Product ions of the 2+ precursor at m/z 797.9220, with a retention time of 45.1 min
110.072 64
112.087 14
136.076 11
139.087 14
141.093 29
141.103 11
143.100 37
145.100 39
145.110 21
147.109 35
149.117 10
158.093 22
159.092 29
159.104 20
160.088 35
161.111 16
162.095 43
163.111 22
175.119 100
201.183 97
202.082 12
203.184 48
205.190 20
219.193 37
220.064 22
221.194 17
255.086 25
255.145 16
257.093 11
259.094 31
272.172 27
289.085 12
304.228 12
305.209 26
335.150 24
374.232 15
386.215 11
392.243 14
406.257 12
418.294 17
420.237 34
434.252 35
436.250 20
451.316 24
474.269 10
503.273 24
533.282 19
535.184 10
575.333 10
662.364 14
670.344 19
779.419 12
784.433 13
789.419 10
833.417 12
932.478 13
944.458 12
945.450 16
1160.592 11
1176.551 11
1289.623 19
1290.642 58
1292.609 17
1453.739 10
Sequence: [iTRAQ8plex]-SNTTAIAEAWAR
Probability correct: 55%
Precursor neutral mass: 1593.829 Da
Peak assignments:
m/z 112.09: imm. R-NH3
m/z 158.09: y1-NH3
m/z 159.09: imm. W
m/z 175.12: y1
m/z 392.24: b1
m/z 503.27: y4
m/z 779.42: b5
m/z 789.42: prec-NH3++

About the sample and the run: Sample source (organism): Homo sapiens. Experimental condition: material: uterosacral ligament connective tissue. Digest: trypsin. Analysis was carried out on Q Exactive.